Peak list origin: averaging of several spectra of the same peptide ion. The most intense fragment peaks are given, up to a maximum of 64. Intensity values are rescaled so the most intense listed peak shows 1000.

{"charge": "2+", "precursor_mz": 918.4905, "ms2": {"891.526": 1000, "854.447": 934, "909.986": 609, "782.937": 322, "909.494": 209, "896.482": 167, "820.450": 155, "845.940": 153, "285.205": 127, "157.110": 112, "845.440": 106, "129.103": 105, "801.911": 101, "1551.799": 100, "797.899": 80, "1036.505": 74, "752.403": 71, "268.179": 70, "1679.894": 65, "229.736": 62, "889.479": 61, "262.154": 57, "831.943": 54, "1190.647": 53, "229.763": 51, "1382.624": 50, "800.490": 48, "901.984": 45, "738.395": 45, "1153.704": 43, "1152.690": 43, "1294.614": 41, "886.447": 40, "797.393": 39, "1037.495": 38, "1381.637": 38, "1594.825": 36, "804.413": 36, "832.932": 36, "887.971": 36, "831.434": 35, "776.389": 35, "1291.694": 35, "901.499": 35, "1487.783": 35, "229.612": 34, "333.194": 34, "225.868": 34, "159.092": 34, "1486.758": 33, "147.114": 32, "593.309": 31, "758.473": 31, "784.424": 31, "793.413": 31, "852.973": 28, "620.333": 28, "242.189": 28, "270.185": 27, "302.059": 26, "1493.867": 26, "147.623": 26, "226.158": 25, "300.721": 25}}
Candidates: no reliable match

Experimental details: The specimen is from Escherichia coli. Tandem mass spectra were obtained by HCD.